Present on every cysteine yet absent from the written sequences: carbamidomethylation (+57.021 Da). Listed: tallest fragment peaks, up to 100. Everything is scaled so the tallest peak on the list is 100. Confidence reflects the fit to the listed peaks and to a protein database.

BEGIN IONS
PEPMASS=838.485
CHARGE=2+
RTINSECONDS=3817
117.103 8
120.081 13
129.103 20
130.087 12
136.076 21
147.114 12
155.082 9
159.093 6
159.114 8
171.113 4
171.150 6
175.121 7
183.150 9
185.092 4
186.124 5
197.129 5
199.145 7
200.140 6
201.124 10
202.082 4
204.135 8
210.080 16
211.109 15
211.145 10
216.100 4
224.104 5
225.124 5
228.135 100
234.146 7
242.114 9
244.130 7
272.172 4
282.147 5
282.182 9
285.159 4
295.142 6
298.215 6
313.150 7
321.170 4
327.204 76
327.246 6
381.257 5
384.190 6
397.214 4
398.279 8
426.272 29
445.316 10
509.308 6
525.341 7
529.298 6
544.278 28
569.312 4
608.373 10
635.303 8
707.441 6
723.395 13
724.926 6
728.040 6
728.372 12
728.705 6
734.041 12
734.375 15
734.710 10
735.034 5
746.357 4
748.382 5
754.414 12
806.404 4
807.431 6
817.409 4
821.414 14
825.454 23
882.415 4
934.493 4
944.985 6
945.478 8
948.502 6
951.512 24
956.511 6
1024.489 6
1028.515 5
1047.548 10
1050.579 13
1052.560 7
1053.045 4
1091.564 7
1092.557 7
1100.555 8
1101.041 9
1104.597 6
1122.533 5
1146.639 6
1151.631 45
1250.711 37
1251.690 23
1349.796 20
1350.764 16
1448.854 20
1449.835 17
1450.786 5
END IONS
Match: VQVVVTVLDYDKIGK
Estimated confidence: medium
Close rivals: VQVVVTVLDYDKLGK (very low)
The I/L forms fit the peaks equally well.
Annotation (first sequence): 129.103 = y1-H2O, 130.087 = y1-NH3, 136.076 = imm(Y), 147.114 = y1, 171.113 = IG internal, 171.150 = VV-CO internal, 186.124 = y2-H2O, 199.145 = VV internal, 200.140 = a2, 201.124 = VT internal, 204.135 = y2, 211.109 = b2-NH3, 228.135 = b2, 244.130 = DK internal, 298.215 = VVV internal, 327.204 = b3, 398.279 = a4, 426.272 = b4, 445.316 = y4, 525.341 = b5, 608.373 = b6-H2O, 707.441 = b7-H2O, 723.395 = y6, 724.926 = y13(2+), 821.414 = y7-NH3, 934.493 = y8-NH3, 951.512 = y8, 1050.579 = y9, 1151.631 = y10, 1250.711 = y11, 1448.854 = y13

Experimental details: The material is from Mus musculus. The digesting enzyme was trypsin. The fragmentation method was HCD, and the measurements were made on Q Exactive HF.